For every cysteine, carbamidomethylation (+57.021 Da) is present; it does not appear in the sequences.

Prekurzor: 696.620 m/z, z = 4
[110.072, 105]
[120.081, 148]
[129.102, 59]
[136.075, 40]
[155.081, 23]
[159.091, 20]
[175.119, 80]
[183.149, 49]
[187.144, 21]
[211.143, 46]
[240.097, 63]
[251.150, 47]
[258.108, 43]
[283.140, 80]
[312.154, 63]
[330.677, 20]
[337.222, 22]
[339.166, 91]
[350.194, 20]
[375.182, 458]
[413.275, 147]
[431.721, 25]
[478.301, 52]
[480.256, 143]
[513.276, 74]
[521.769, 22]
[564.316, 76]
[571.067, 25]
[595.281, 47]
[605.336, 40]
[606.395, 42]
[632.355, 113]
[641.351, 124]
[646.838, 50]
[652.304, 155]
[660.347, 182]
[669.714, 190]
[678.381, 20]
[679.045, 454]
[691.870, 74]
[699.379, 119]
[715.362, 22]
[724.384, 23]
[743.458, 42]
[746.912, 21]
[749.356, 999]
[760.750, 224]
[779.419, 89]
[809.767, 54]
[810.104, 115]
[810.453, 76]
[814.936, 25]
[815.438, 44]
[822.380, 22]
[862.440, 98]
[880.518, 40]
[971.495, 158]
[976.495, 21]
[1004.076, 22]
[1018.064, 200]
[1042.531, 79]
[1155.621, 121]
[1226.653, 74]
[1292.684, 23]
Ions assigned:
175.119	y(1) +R
480.256	y(4) +SAF
595.281	y(5) +D
652.304	y(6) +G
749.356	y(7) +P
375.182	y(7)++
862.440	y(8) +L
431.721	y(8)++
1226.653	y(12)
814.936	y(15)++ +HHK
513.276	b(4)
660.347	b(5) +F
330.677	b(5)++
971.495	b(8) +PVD
1042.531	b(9) +A
521.769	b(9)++
1155.621	b(10) +L
1292.684	b(11) +H
646.838	b(11)++
715.362	b(12)++ +H
779.419	b(13)++ +K
641.351	b(17)+++
1018.064	b(18)++ +L
679.045	b(18)+++
632.355	a(5)
155.081	PG internal
183.149	PL-CO internal
211.143	PL internal
240.097	EQ-H2O internal
251.150	LH internal
258.108	EQ internal
312.154	PVD internal
478.301	PGPLL internal
110.072	immonium H
120.081	immonium F
815.438	y(15)++ M+1
Likeliest peptide: REQVFPVDALHHKPGPLLPGDSAFR 0.90
Bond coverage: 14 of 24
Protein: DNA polymerase subunit gamma-2 (POLG2, Q9UHN1)
Location: 122-146
Protein's organism: Homo sapiens
Precursor neutral mass: 2782.451 Da
Residues whose order the peaks leave open: R1-V4, P6-D8, P14-L17, S22-F24

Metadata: Biological source: Homo sapiens. For these spectra the fragmentation method was HCD.